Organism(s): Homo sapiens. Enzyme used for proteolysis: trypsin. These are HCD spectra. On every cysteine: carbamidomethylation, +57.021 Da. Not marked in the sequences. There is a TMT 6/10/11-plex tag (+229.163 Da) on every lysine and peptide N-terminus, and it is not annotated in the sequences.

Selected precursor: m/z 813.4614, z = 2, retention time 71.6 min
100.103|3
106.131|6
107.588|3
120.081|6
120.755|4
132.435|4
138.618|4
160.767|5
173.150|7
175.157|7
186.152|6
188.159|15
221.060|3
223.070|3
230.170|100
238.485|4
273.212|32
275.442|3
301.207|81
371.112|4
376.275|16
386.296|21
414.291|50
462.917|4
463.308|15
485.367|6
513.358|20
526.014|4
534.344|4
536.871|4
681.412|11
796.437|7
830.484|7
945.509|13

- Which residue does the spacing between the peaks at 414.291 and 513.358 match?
  The observed gap, 99.067, agrees with the residue mass of valine (V), 99.068.

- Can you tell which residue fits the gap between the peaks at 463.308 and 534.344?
  The difference is 71.036, which corresponds to alanine (A), residue mass 71.037.

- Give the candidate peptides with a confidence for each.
  AIVTTDDFASK
Certainty: 99%
Could also be: nothing close

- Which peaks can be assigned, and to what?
  * 376.28 = y1
* 463.31 = y2
* 534.34 = y3
* 681.41 = y4
* 796.44 = y5
* 301.21 = b1
* 414.29 = b2
* 513.36 = b3
* 830.48 = b6
* 945.51 = b7
* 273.21 = a1
* 386.30 = a2
* 485.37 = a3
* 120.08 = imm. F
* 230.17 = tag ion

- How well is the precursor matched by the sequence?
  Taking 813.4612 as the calculated m/z, the error equals +0.3 ppm.

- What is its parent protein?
  G patch domain-containing protein 1 (GPATCH1, Q9BRR8), residues 109 to 119.

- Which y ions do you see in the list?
  y1, y2, y3, y4 and y5.